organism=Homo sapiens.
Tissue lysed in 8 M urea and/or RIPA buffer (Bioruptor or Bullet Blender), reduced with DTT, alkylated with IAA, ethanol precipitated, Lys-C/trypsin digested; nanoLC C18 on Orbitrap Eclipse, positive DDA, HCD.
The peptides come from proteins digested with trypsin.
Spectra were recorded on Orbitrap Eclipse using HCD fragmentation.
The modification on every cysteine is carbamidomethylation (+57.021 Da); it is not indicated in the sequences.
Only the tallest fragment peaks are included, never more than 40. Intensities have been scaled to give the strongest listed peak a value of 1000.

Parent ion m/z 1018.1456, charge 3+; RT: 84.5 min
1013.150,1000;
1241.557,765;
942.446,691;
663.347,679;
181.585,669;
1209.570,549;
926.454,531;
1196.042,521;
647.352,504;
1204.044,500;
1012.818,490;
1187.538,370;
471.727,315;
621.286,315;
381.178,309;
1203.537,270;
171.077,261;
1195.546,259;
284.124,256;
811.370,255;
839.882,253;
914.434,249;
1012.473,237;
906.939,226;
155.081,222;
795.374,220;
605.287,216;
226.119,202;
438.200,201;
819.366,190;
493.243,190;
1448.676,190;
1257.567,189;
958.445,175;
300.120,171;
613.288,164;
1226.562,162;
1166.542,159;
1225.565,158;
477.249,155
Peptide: GLPGP(ox)PGAPGPQGFQGPPGEP(ox)GEP(ox)GASGPMGPR, very low, 10% / GLPGP(ox)PGAPGPQGFQGPP(ox)GEPGEP(ox)GASGPMGPR, very low, 5% / GLP(ox)GPPGAPGPQGFQGP(ox)PGEPGEP(ox)GASGPMGPR, very low, 5% / GLPGPP(ox)GAPGPQGFQGP(ox)PGEPGEP(ox)GASGPMGPR, very low, 5%
Same sequence; the site is what is uncertain.
Measured neutral mass: 3051.415 Da
What each peak is under the best match: 226.119 -> PGA internal; 284.124 -> PGE internal; 300.120 -> GEP(ox) internal; 381.178 -> PPGE internal; 471.727 -> y10^2; 477.249 -> PGAPGP internal; 493.243 -> PGP(ox)PGA internal; 621.286 -> y13^2; 663.347 -> b8; 811.370 -> y17^2; 839.882 -> y18^2; 942.446 -> y10; 1012.473 -> precursor-NH3^3; 1195.546 -> y25^2; 1196.042 -> y25^2 13C; 1241.557 -> y13